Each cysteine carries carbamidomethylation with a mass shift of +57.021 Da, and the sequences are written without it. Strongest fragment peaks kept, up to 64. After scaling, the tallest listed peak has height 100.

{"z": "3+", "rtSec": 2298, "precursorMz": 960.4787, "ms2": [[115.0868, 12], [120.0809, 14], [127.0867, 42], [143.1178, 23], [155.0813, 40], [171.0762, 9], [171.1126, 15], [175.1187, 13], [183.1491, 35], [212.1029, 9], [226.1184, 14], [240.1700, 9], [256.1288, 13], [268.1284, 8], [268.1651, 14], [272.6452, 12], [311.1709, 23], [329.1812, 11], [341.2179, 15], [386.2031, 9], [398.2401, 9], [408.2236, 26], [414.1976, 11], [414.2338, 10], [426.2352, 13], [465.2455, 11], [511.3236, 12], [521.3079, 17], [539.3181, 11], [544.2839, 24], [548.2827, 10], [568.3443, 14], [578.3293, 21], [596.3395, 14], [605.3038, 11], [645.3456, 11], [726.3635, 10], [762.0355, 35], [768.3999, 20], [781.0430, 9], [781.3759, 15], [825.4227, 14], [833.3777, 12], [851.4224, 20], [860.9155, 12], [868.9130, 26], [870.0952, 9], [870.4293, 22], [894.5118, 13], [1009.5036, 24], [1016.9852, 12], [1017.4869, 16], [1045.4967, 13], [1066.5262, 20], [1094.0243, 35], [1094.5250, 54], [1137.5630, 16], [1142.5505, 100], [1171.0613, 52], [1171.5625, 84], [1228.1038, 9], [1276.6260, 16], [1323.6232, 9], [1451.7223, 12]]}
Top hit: GLTGPIGPPGPAGAP(ox)GDKGEAGPSGPP(ox)GPTGAR (55%)
Explained peaks:
* 127.0867 = GP-CO internal
* 143.1178 = a2
* 155.0813 = GP internal
* 171.0762 = P(ox)G internal
* 171.1126 = b2
* 175.1187 = y1
* 226.1184 = GPA internal
* 256.1288 = TGP internal
* 268.1284 = GPP(ox) internal
* 268.1651 = GPI internal
* 311.1709 = b4-H2O
* 329.1812 = b4
* 386.2031 = KGEA internal
* 398.2401 = a5
* 408.2236 = b5-H2O
* 414.1976 = P(ox)GDK internal
* 426.2352 = b5
* 511.3236 = a6
* 521.3079 = b6-H2O
* 539.3181 = b6
* 568.3443 = a7
* 578.3293 = b7-H2O
* 596.3395 = b7
* 726.3635 = y16^2
* 768.3999 = y8
* 825.4227 = y9
* 868.9130 = y19^2
* 870.0952 = y30^3
* 870.4293 = y30^3 M+1
* 1009.5036 = y11
* 1016.9852 = y23^2
* 1017.4869 = y23^2 M+1
* 1045.4967 = y24^2
* 1066.5262 = y12
* 1094.0243 = y25^2
* 1094.5250 = y25^2 M+1
* 1137.5630 = y13
* 1142.5505 = y26^2
* 1171.0613 = y27^2
* 1171.5625 = y27^2 M+1
* 1323.6232 = y15
* 1451.7223 = y16

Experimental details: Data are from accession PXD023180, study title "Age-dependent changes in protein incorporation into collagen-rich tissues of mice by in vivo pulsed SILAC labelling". Sample species: Mus musculus. Recorded for this sample: treatment: pulsed SILAC heavy lysine diet. The proteins had been digested by trypsin. Fragmentation method: HCD.